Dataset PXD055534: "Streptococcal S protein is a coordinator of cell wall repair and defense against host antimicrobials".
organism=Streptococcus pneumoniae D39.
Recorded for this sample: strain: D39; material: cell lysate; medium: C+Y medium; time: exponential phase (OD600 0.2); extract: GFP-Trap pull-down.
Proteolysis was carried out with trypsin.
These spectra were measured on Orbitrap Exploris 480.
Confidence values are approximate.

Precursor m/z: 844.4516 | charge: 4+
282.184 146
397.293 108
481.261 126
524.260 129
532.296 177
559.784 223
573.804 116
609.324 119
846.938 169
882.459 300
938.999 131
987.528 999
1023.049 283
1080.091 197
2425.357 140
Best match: APNGQALHTVEVLAPLALNQEYTLAIDSNRR
How sure: 90%
Lower-ranked matches: none found
Monoisotopic mass: 3373.7743 Da
Mass error: +0.9 ppm
Share of listed intensity explained: 76%
Bond coverage: 8 of 30
Organism: Streptococcus pneumoniae
Neutral mass: 3373.777 Da
Residues whose order the peaks leave open: A1-E11, L18-D27, S28-R31
Ions assigned: {"y17++": 987.53, "y15++": 882.46, "y18++": 1023.05, "b11++": 559.78, "y4+": 532.30, "y14++": 846.94, "internal LAP": 282.18, "y16++": 939.00, "b12++": 609.32}